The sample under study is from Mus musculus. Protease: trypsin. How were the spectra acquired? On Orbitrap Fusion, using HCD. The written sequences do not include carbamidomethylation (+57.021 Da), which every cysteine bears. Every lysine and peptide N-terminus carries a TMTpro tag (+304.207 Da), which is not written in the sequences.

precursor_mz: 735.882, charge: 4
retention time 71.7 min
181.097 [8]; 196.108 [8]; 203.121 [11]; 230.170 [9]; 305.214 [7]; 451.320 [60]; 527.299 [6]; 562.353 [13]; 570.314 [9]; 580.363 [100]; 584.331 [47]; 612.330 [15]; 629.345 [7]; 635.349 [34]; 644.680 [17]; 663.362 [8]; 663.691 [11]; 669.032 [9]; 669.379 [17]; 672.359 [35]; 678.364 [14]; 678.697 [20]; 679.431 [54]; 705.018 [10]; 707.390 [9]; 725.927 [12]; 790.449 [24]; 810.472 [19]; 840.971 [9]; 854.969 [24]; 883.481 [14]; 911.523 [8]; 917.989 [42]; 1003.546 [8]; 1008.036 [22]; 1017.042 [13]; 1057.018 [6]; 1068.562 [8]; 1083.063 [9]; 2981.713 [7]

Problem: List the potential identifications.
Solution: RRPGPSPDGLLEEGS[Phospho]PTMVEK [0.99]

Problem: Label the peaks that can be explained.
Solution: [(305.214, "tag ion"), (451.320, "y1+"), (527.299, "b12+++"), (562.353, "y2-H2O+"), (570.314, "b13+++"), (580.363, "y2+"), (584.331, "b8++"), (669.379, "b10++"), (679.431, "y3+"), (725.927, "b11++"), (790.449, "b12++"), (810.472, "y4+"), (854.969, "b13++"), (883.481, "b14++"), (911.523, "y5+"), (917.989, "b15-H3PO4++"), (1017.042, "b17-H3PO4++"), (1057.018, "b17-H2O++")]